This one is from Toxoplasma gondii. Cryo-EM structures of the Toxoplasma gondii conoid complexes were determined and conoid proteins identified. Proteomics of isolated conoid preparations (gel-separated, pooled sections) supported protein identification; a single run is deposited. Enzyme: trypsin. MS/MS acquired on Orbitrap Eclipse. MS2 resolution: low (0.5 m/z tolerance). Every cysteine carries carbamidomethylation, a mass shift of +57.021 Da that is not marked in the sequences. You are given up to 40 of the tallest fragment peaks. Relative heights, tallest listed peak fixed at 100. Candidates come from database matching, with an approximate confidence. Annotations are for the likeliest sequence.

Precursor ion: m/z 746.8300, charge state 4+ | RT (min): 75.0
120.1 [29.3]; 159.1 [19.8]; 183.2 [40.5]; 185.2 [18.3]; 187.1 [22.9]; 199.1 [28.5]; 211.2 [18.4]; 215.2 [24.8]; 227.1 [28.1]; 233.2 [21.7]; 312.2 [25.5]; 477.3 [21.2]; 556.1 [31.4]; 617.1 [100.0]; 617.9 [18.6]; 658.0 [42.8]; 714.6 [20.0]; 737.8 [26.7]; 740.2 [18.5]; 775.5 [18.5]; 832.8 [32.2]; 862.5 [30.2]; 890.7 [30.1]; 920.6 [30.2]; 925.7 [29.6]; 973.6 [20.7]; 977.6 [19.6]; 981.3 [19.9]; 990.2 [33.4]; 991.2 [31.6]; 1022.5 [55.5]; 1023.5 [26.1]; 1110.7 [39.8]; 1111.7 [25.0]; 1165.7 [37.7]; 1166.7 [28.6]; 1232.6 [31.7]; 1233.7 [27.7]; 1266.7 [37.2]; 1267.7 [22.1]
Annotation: 312.2 [y5^2], 920.6 [y8], 658.0 [y11^2], 832.8 [y14^2], 925.7 [y16^2], 990.2 [y17^2], 477.3 [b4], 120.1 [F immonium]
Best candidate: TM(+15.99)EVSANQEEADDFSPHCPSIDTFLK, probable, 90%
Monoisotopic mass: 2983.2852 Da; Intensity explained: 21%; Cleavages seen: 7 of 25; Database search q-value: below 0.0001; From protein: Ubiquitin-like domain-containing protein (TGME49_278780, S8ESJ2); Protein positions: 33-58; Precursor neutral mass: 2983.291 Da; Residues the ladder does not order: T1-V4, S5-E9, A11-D12, D13-S15, P16-C18, P19-I21, D22-K26